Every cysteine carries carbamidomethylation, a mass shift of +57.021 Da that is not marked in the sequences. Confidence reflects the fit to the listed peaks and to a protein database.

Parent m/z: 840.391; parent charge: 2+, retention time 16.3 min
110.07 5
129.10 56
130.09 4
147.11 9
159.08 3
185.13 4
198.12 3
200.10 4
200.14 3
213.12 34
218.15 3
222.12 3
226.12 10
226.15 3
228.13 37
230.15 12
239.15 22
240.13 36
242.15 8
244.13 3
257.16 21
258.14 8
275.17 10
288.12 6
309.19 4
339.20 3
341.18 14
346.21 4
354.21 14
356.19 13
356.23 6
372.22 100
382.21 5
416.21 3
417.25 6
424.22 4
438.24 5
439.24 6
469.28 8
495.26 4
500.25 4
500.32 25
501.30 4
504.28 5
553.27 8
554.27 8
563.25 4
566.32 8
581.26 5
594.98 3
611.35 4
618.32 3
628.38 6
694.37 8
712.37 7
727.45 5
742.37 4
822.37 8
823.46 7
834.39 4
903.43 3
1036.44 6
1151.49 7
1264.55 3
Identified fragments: 147.11: y1 +K | 275.17: y2 +Q | 346.21: y3 +A | 417.25: y4 +A | 504.28: y5 +S | 618.32: y7 +GG | 834.39: y9 +DT | 1036.44: y11 +SD | 1151.49: y12 +D | 1264.55: y13 +I | 416.21: b4 | 129.10: y1-H2O | 130.09: y1-NH3 | 257.16: y2-H2O | 258.14: y2-NH3 | 198.12: b2-H2O
Interpretation: KSAEIDSDDTGGSAAQK
Confidence: fairly high
Other possibilities: none
Mods: none
Formula: C66H110N20O31
Cleavages seen: 10 of 16
Observed mass: 1678.767 Da

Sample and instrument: Sample origin: Homo sapiens. Sample details: strain: HEK293T; material: cells; genotype: overexpression of Flag-tagged Amuc_2172; treatment: bait: Flag-Amuc_2172; extract: anti-Flag immunoprecipitation. Digestion enzyme: trypsin. Acquisition: HCD on Orbitrap Fusion Lumos.